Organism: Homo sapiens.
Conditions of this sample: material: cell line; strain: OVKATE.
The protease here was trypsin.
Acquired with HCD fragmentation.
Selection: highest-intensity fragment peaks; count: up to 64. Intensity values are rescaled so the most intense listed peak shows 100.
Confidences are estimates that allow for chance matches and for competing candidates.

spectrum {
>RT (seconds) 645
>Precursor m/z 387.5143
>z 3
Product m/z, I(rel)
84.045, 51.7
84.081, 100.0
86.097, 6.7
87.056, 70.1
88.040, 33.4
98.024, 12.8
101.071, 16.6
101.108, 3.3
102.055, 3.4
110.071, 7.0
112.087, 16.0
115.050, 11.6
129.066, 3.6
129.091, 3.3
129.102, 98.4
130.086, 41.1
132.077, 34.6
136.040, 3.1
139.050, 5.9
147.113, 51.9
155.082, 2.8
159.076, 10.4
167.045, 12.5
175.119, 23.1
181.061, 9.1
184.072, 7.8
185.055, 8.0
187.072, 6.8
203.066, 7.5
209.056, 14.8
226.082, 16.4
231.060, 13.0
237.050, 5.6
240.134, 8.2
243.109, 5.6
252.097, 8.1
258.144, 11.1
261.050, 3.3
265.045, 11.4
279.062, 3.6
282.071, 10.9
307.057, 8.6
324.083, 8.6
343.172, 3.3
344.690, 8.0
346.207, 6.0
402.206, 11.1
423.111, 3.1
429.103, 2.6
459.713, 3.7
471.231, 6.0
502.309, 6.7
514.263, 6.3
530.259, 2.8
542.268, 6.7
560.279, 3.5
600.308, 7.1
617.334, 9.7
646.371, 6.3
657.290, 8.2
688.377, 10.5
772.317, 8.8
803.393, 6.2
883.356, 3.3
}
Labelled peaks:
84.045 → immonium Q-NH3
84.081 → immonium K-NH3
87.056 → a1
88.040 → immonium D
101.071 → immonium Q
101.108 → immonium K
112.087 → immonium R-NH3
129.102 → y1-H2O
130.086 → y1-NH3
147.113 → y1
226.082 → b2-NH3
243.109 → b2
258.144 → y2-NH3
343.172 → internal-ADR
344.690 → y6²⁺
346.207 → y3
402.206 → y7²⁺
459.713 → y8²⁺
471.231 → internal-DRAQ
502.309 → y4
600.308 → y5-NH3
617.334 → y5
688.377 → y6
803.393 → y7
Top hit: NQDDADRAQK (very high)
Modifications: none
Monoisotopic mass: 1159.5218 Da
Intensity explained: 64%
Bonds covered: 7 of 9
Precursor neutral mass: 1159.521 Da
Residues the ladder does not order: N1-Q2, A8-Q9